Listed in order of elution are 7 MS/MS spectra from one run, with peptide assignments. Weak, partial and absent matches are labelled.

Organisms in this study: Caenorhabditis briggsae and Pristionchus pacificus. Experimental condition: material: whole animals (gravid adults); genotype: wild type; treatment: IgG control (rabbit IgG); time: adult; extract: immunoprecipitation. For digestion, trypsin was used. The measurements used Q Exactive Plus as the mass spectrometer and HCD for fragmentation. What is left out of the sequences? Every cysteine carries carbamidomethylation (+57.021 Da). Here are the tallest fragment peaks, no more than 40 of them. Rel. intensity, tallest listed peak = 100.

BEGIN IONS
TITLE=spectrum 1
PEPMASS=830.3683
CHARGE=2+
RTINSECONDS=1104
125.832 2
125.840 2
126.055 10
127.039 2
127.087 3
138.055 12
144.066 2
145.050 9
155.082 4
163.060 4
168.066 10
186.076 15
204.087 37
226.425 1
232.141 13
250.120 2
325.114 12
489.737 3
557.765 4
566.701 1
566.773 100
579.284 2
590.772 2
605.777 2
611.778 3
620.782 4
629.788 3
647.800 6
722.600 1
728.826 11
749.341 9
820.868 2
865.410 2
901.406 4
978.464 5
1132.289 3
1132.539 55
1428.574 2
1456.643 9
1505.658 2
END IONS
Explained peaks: no ion series assigned
Match: unknown

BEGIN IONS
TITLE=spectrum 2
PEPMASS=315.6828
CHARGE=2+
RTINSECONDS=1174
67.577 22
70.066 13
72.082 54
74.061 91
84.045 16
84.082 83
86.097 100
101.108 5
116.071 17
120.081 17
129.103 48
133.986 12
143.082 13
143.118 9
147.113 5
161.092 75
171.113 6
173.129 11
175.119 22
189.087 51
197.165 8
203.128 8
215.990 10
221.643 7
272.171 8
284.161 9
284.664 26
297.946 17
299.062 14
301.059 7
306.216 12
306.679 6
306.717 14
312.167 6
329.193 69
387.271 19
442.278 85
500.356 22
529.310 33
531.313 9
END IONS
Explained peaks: no ion series assigned
Match: unidentified

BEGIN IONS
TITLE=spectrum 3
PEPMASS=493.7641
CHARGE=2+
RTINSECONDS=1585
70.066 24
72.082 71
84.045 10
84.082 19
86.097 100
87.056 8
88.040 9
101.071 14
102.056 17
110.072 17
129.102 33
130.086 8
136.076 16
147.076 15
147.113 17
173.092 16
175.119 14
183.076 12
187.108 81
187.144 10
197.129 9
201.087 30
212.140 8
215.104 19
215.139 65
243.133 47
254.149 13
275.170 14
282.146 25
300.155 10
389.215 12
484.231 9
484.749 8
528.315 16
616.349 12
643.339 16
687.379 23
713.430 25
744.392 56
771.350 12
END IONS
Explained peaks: y1 +Q at 147.08; y2 +K at 275.17; y3 +N at 389.22; y6 +ANL at 687.38; b2 +EA at 201.09; b3 +V at 300.16; b2-H2O at 183.08; b3-H2O at 282.15; a1 at 102.06; a2 at 173.09; Imm-V at 72.08; Imm-E-H2O at 84.05; Imm-K-NH3 at 84.08; Imm-L/I at 86.10; Imm-N at 87.06; Imm-Q at 101.07
Match: EAVANLNKQ (80%)

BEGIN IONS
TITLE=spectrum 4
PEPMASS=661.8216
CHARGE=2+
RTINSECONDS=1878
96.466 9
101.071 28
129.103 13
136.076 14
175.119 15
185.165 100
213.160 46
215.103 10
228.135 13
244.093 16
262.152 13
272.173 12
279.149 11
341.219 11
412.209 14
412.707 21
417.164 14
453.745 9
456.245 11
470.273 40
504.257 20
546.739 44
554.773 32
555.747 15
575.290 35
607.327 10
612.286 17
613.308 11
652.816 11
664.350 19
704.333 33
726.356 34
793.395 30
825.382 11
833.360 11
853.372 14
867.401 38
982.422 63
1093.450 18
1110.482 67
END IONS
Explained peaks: y1 +R at 175.12; y2 +S at 262.15; y4 +NQ at 504.26; y5 +A at 575.29; y6 +E at 704.33; y7 +Y at 867.40; y8 +D at 982.42; y9 +Q at 1110.48; y9²⁺ at 555.75; b2 +IV at 213.16; b3 +Q at 341.22; b4 +D at 456.25; y9-NH3 at 1093.45; y9-H2O²⁺ at 546.74; a2 at 185.17; p-H2O²⁺ at 652.82; internal VQ at 228.14; internal QD at 244.09; Imm-Q at 101.07; Imm-Y at 136.08
Match: IVQDYEANQSR (99%)

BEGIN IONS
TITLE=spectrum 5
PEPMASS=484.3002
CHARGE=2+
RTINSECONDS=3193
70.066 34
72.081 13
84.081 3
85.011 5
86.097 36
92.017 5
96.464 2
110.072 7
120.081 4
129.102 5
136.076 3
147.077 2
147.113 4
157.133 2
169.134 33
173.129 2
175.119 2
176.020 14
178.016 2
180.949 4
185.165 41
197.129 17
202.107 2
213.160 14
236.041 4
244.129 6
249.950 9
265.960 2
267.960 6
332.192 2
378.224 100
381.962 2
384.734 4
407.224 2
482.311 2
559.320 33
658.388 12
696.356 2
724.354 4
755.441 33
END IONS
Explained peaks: y1 +K at 147.11; y3 +NA at 332.19; y6 +GGL at 559.32; y7 +V at 658.39; y8 +P at 755.44; y8²⁺ at 378.22; b2 +VI at 213.16; y1-H2O at 129.10; a2 at 185.17; internal PV-CO at 169.13; internal PV at 197.13; Imm-P at 70.07; Imm-V at 72.08; Imm-K-NH3 at 84.08; Imm-L/I at 86.10
Match: VIPVGGLNAK (80%)

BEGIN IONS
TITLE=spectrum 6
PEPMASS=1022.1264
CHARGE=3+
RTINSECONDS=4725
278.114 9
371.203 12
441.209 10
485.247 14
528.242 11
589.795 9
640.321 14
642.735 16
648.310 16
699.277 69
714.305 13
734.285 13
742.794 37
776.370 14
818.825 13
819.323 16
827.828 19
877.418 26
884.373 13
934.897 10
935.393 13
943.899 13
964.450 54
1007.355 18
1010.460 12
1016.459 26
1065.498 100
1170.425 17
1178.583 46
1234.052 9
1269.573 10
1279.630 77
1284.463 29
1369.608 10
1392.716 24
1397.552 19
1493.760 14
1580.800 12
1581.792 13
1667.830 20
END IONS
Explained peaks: no ion series assigned
Match: unidentified

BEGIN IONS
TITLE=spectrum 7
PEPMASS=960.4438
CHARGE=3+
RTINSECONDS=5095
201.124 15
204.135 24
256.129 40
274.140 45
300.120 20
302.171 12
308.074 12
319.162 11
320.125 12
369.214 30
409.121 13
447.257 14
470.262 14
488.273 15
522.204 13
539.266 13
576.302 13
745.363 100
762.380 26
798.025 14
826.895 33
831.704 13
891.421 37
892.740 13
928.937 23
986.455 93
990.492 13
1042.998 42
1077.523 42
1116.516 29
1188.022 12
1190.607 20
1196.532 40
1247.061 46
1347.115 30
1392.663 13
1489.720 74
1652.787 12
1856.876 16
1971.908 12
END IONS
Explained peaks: no ion series assigned
Match: none found